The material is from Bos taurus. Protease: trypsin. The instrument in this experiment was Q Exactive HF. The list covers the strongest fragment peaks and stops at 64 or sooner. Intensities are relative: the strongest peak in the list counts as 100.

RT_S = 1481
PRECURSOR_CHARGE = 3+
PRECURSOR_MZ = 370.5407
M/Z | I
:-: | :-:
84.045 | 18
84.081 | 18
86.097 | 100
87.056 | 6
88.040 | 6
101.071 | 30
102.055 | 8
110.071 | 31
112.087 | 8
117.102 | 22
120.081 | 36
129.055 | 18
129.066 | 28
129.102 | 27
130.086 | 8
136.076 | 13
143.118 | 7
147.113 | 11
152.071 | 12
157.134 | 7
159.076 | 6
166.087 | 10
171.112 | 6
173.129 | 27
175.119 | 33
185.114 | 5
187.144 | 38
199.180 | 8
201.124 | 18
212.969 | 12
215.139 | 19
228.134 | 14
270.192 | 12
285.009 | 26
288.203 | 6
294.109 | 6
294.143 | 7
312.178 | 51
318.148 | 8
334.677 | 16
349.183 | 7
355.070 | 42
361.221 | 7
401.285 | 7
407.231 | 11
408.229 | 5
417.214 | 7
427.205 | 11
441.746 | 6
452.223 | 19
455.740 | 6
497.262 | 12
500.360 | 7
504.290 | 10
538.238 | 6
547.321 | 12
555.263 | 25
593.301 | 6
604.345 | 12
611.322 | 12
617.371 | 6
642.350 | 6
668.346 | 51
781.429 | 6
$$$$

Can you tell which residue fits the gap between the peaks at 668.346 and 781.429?
The match is leucine or isoleucine (L/I): gap 113.083, residue mass 113.084.

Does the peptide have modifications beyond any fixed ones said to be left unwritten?
None.

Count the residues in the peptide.
A total of 9 residues.

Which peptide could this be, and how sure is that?
VQTLLQDHR (prob. 0.99)

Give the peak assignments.
imm(Q-17) (84.045); imm(L/I) (86.097); imm(D) (88.040); imm(Q) (101.071); imm(H) (110.071); imm(R-17) (112.087); y1 (175.119); b2 (228.134); y2 (312.178); y5(2+) (334.677); y3 (427.205); y7(2+) (441.746); y8-17(2+) (497.262); y4-17 (538.238); y4 (555.263); y5 (668.346); y6 (781.429)